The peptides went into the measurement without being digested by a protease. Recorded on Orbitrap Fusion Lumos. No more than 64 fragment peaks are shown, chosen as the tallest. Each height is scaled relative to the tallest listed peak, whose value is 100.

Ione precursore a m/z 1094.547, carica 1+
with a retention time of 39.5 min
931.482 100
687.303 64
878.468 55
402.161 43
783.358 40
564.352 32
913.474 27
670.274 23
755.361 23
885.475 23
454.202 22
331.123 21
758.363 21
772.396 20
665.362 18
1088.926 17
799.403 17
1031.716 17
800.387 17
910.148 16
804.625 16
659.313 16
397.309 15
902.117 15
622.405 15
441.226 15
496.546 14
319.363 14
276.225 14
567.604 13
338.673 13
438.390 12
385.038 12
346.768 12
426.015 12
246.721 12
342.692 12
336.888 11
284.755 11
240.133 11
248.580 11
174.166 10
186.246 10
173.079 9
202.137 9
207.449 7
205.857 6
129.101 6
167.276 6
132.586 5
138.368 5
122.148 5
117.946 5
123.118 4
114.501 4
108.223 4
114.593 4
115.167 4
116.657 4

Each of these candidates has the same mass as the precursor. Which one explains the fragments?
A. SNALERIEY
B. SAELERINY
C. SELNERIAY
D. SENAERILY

Answer: D
Matched fragment ions of the b and y series: 1 for A, 1 for B, 2 for C and 7 for D.

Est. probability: 99%
Assignments: 331.123 b3; 402.161 b4; 564.352 y4; 659.313 a6; 670.274 b6-NH3; 687.303 b6; 772.396 a7; 783.358 b7-NH3; 800.387 b7; 878.468 y7; 885.475 a8; 913.474 b8